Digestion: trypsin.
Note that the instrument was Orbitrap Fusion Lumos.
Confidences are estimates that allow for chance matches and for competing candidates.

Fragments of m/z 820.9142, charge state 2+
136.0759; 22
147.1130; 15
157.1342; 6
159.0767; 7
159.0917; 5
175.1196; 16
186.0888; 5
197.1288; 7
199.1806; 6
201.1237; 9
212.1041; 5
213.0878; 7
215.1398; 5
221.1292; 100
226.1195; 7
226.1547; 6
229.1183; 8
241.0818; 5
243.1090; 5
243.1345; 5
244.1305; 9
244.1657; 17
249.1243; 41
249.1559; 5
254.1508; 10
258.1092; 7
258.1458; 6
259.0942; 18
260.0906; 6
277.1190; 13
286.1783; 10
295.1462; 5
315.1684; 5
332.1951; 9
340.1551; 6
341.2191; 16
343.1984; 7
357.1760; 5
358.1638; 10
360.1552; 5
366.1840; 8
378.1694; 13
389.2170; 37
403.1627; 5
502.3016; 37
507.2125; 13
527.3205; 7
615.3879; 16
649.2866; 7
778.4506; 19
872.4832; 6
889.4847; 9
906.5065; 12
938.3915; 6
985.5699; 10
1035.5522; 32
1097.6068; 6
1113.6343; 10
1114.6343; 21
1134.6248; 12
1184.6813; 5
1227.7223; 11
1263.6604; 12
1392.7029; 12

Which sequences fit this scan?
{"TFEEVEQYILGGQK": "99%"}

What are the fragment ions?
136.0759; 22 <imm(Y)>
147.1130; 15 <y1>
157.1342; 6 <unassigned>
159.0767; 7 <unassigned>
159.0917; 5 <unassigned>
175.1196; 16 <unassigned>
186.0888; 5 <int GQ>
197.1288; 7 <unassigned>
199.1806; 6 <unassigned>
201.1237; 9 <int EV-28>
212.1041; 5 <unassigned>
213.0878; 7 <unassigned>
215.1398; 5 <unassigned>
221.1292; 100 <a2>
226.1195; 7 <unassigned>
226.1547; 6 <unassigned>
229.1183; 8 <int EV>
241.0818; 5 <int EE-18>
243.1090; 5 <int GGQ>
243.1345; 5 <unassigned>
244.1305; 9 <unassigned>
244.1657; 17 <unassigned>
249.1243; 41 <b2>
249.1559; 5 <unassigned>
254.1508; 10 <unassigned>
258.1092; 7 <int EQ>
258.1458; 6 <y2-17>
259.0942; 18 <int EE>
260.0906; 6 <unassigned>
277.1190; 13 <int FE>
286.1783; 10 <unassigned>
295.1462; 5 <unassigned>
315.1684; 5 <y3-17>
332.1951; 9 <y3>
340.1551; 6 <int EEV-18>
341.2191; 16 <int ILGG>
343.1984; 7 <unassigned>
357.1760; 5 <int VEQ>
358.1638; 10 <int EEV>
360.1552; 5 <b3-18>
366.1840; 8 <unassigned>
378.1694; 13 <b3>
389.2170; 37 <y4>
403.1627; 5 <unassigned>
502.3016; 37 <y5>
507.2125; 13 <b4>
527.3205; 7 <unassigned>
615.3879; 16 <y6>
649.2866; 7 <unassigned>
778.4506; 19 <y7>
872.4832; 6 <unassigned>
889.4847; 9 <y8-17>
906.5065; 12 <y8>
938.3915; 6 <unassigned>
985.5699; 10 <unassigned>
1035.5522; 32 <y9>
1097.6068; 6 <unassigned>
1113.6343; 10 <unassigned>
1114.6343; 21 <unassigned>
1134.6248; 12 <y10>
1184.6813; 5 <unassigned>
1227.7223; 11 <unassigned>
1263.6604; 12 <y11>
1392.7029; 12 <y12>

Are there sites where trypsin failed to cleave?
None present.